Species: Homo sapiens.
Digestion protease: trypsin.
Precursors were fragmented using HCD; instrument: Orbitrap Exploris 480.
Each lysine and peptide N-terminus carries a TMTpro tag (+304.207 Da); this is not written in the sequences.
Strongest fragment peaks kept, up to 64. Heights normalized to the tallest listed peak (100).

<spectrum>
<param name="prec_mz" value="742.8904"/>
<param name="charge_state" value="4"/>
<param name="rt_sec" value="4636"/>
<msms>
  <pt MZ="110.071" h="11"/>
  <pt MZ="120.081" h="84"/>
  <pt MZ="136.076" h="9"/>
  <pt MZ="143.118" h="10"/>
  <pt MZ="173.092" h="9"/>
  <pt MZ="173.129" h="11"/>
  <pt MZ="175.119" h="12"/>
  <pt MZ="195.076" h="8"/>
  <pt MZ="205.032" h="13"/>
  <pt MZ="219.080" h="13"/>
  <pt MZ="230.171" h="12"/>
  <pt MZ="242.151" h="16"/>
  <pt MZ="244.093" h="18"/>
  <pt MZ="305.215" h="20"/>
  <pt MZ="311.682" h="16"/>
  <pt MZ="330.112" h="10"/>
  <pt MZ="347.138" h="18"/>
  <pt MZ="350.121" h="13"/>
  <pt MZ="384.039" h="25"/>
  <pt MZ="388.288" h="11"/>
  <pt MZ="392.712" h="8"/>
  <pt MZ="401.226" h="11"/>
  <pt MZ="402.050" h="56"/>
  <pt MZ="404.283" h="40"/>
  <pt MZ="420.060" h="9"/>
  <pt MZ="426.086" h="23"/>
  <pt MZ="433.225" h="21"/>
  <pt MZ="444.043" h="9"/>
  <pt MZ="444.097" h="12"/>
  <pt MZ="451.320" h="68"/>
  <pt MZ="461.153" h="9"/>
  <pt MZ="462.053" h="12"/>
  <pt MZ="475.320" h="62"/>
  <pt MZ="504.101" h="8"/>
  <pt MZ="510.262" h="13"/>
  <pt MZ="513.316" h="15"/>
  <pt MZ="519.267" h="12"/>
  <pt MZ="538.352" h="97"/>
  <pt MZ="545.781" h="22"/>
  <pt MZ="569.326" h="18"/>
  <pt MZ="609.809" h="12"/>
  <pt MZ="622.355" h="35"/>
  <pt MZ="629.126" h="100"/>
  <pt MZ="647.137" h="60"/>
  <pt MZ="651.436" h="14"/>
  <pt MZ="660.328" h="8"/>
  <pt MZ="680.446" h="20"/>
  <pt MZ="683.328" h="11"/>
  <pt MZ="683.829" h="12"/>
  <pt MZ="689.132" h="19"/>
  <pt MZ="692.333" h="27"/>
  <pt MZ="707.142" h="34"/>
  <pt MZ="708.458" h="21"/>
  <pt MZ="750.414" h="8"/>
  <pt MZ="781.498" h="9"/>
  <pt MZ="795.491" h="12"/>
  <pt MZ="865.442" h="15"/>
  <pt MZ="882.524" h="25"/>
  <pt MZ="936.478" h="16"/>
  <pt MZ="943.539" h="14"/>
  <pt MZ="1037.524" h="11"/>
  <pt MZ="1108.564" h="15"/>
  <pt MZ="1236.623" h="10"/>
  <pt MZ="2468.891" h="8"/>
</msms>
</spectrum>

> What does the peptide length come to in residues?
The peptide has 22 residues.

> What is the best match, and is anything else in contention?
VAM(+15.99)QDATAQM(+15.99)AMLQFISSGLSK, fairly high, 90% / VAM(+15.99)QDATAQMAM(+15.99)LQFISSGLSK, very low, 5%

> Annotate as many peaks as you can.
y1+ +K = 451.320 | y2+ +S = 538.352 | y3+ +L = 651.436 | y4+ +G = 708.458 | y5+ +S = 795.491 | y6+ +S = 882.524 | b1+ +V = 404.283 | b2+ +A = 475.320 | b3+ +M(+15.99) = 622.355 | b4+ +Q = 750.414 | b5+ +D = 865.442 | b6+ +A = 936.478 | b7+ +T = 1037.524 | b8+ +A = 1108.564 | b9+ +Q = 1236.623 | int AM(+15.99)Q = 347.138 | int M(+15.99)AM = 350.121 | imm(F) = 120.081 | tag ion = 305.215

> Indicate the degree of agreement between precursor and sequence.
The theoretical m/z is 742.8914, which gives an error of -1.3 ppm.

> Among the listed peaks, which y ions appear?
y1, y2, y3, y4, y5 and y6.

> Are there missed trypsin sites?
Count: 0.